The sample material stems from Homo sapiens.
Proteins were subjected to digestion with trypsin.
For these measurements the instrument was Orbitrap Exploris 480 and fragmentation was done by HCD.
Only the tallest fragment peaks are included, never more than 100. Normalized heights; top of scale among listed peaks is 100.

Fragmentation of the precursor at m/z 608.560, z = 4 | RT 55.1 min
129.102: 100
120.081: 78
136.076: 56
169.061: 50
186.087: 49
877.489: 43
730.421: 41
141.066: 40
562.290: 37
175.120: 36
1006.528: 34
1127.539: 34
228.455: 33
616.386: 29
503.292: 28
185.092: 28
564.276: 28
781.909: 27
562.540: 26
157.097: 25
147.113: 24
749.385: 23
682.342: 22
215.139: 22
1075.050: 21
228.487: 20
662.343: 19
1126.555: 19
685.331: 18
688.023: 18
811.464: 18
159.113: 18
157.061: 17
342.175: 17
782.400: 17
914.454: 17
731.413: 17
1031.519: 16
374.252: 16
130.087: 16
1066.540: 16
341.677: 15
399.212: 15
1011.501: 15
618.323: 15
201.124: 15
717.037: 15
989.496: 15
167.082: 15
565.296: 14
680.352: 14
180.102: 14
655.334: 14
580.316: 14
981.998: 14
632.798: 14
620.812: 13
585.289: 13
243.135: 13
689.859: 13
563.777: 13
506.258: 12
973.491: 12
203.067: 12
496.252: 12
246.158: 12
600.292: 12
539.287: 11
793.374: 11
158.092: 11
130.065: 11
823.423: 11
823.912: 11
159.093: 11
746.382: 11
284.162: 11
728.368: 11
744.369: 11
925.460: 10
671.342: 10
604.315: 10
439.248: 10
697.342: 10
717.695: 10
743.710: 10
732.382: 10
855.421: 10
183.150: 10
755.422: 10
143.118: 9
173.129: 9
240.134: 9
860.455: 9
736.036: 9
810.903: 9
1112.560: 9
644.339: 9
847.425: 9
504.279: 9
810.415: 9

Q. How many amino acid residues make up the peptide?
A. 21 residues long.

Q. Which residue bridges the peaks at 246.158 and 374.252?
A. The gap is 128.094, which matches lysine (K), residue mass 128.095.

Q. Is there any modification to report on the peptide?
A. No reportable modification.

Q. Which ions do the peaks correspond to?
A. 175.120 = y1, 246.158 = y2, 374.252 = y3, 503.292 = y4, 730.421 = y6, 877.489 = y7, 439.248 = y7^2+, 1006.528 = y8, 618.323 = y10^2+, 925.460 = y15^2+, 981.998 = y16^2+, 688.023 = y17^3+, 1075.050 = y18^2+, 717.037 = y18^3+, 749.385 = y19^3+, 562.290 = y19^4+, 186.087 = b2, 860.455 = y7-17, 989.496 = y8-17, 973.491 = y16-17^2+, 1066.540 = y18-17^2+, 169.061 = b2-17, 565.296 = b6-17, 158.092 = a2, 284.162 = int. PSV, 120.081 = imm. F, 562.540 = y19^4+ iso1

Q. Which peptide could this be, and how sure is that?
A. ANPSVLERDVDTQEFNLEKAR, 0.99